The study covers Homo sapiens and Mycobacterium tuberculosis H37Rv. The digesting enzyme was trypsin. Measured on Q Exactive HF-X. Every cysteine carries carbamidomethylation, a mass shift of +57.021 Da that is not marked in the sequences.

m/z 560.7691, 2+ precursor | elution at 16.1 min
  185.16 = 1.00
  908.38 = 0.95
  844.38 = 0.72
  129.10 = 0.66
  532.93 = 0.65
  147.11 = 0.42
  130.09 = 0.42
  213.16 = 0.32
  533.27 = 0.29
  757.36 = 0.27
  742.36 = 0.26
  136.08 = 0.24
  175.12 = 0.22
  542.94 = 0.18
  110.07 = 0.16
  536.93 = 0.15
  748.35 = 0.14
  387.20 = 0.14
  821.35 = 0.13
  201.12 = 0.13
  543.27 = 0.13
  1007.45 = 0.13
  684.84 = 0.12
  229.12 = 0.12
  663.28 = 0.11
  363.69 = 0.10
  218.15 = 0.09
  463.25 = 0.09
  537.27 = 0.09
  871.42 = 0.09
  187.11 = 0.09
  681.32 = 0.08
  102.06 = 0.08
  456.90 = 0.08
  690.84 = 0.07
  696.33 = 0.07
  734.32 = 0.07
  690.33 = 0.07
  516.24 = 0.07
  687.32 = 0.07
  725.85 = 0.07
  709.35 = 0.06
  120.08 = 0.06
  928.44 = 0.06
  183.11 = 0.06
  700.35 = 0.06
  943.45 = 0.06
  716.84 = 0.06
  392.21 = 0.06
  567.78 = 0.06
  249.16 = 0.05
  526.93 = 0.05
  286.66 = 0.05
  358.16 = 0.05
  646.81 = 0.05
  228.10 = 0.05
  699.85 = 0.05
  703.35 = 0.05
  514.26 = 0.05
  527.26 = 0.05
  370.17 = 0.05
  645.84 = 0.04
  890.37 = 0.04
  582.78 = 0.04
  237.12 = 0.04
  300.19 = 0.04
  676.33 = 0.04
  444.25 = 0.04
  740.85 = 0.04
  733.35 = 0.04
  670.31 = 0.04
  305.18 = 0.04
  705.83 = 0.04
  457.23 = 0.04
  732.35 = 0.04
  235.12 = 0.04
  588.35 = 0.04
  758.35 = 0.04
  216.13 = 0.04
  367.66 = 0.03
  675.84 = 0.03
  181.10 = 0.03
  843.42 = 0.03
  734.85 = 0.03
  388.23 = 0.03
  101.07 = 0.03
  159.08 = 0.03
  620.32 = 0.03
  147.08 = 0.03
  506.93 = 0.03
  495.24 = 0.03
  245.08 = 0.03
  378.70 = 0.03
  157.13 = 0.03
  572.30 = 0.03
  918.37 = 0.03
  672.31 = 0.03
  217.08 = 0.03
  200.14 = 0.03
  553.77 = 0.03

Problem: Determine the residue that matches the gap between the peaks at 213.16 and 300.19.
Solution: The residue matching the gap of 87.03 is serine (S), residue mass 87.03.

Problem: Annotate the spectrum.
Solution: y1 = 175.12, y3 = 387.20, y4 = 516.24, y5 = 663.28, y6 = 734.32, y6(2+) = 367.66, y7 = 821.35, y8 = 908.38, y9 = 1007.45, b2 = 213.16, b3 = 300.19, y3-17 = 370.17, y8-64 = 844.38, y8-18 = 890.37, y9-64 = 943.45, a2 = 185.16, immonium E = 102.06

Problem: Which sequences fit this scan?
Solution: IVSSAM[+15.9949]EPDR [99%]

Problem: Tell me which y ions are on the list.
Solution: y1, y3, y4, y5, y6, y7, y8 and y9.